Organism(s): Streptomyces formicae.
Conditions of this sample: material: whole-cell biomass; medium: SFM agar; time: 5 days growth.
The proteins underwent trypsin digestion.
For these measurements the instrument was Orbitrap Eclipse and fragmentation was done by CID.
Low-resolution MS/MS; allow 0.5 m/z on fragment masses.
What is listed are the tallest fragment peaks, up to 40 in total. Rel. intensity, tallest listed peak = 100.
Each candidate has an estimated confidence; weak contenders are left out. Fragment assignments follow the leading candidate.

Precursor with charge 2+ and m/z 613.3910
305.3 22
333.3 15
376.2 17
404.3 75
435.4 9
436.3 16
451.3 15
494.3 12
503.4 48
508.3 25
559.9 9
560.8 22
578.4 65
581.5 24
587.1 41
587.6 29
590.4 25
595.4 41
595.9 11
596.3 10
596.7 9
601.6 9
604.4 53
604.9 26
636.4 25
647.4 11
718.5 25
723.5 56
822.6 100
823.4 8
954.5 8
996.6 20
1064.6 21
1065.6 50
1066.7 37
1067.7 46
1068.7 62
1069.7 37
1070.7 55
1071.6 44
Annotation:
y1 +K(+304.21): 451.3
y2 +G: 508.3
y4 +GA: 636.4
y5 +S: 723.5
y6 +V: 822.6
b1 +(+304.21)-V: 404.3
b2 +V: 503.4
b3 +S: 590.4
b4 +G: 647.4
b5 +A: 718.5
a1: 376.2
parent-H2O^2: 604.4
y6 iso1: 823.4
Shortlist:
#1 (+304.21)-VVSGAGK(+304.21) (0.99)
PTMs: a TMTpro tag on the N-terminus and a TMTpro tag on K7
Elemental formula: C42[13C]14H98N10[15N]4O15
Monoisotopic mass: 1224.7687 Da
Bonds covered: 6 of 6
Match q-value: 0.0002
From protein: Amine oxidase (KY5_6313, A0A291QHY4)
Residues: 310-316
Protein's organism: Streptomyces formicae
Measured neutral mass: 1224.767 Da